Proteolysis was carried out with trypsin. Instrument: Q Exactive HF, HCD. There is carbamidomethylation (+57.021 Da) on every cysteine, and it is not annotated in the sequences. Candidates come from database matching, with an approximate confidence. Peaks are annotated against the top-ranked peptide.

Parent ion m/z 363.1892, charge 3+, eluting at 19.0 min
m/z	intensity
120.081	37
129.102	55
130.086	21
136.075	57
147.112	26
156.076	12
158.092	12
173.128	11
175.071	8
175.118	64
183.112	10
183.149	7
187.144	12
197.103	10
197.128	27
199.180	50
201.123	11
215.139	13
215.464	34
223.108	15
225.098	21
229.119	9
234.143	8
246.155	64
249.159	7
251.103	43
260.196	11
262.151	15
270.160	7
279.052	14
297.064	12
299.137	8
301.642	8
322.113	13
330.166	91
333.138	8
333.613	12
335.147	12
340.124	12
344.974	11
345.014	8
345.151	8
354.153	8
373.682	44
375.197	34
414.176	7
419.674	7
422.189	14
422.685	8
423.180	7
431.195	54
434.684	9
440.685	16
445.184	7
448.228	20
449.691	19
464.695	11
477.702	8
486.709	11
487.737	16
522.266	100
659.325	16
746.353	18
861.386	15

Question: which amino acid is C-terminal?
The residue is arginine (R).

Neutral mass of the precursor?
1086.546 Da, where the mass equals 3 times (m/z − 1.00728).

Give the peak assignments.
175.118 is y1; 246.155 is y2; 375.197 is y3; 522.266 is y4; 659.325 is y5; 330.166 is y5++; 746.353 is y6; 373.682 is y6++; 861.386 is y7; 431.195 is y7++; 487.737 is y8++; 158.092 is y1-NH3; 422.189 is y7-H2O++; 422.685 is y7-NH3++; 199.180 is a2; 197.103 is internal SH-CO; 201.123 is internal ID-CO; 225.098 is internal SH; 229.119 is internal ID; 322.113 is internal DSH-H2O; 340.124 is internal DSH; 414.176 is internal HFE; 120.081 is F immonium

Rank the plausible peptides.
LIDSHFEAR (very high)

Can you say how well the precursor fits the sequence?
m/z (calc) = 363.1892; error = 0.0 ppm.